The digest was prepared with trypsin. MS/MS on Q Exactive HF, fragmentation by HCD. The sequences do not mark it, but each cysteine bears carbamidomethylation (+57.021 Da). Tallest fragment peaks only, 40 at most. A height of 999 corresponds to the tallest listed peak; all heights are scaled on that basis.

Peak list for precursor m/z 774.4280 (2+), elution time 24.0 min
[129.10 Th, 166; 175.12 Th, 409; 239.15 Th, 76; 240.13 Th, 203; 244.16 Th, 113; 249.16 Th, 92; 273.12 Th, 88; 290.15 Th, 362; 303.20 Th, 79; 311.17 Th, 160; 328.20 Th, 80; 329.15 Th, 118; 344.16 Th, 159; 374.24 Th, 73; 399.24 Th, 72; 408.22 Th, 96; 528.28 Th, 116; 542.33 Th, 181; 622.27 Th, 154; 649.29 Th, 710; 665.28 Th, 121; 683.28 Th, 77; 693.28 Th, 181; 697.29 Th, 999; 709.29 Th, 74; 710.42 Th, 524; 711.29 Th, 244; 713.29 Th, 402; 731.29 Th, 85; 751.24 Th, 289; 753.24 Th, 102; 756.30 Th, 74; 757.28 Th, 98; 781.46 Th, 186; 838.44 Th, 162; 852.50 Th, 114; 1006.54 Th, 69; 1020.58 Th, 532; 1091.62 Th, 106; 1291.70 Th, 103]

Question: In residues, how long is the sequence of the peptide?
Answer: A total of 17 residues.

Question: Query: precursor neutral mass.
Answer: 1546.841 Da, from (m/z − 1.00728) × 2.

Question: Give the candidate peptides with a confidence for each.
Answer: KQEAAPAAAPAPAAGVK - high, 98%

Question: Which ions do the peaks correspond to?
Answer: 1020.58: y12, 710.42: y8, 240.13: b2-NH3, 781.46: y9, 542.33: y6, 129.10: y1-H2O, 838.44: b9, 311.17: int AAPA, 329.15: int QEA, 528.28: b5, 852.50: y10, 1091.62: y13, 1291.70: y15, 408.22: int PAAAP, 303.20: y3, 239.15: b2-H2O, 374.24: y4, 1006.54: b11

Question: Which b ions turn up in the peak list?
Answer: b5, b9 and b11.

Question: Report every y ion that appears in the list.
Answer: y3, y4, y6, y8, y9, y10, y12, y13 and y15.

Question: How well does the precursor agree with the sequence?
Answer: Computed m/z 774.4306, giving -3.4 ppm error.

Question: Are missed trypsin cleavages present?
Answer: Missed after K1; count 1.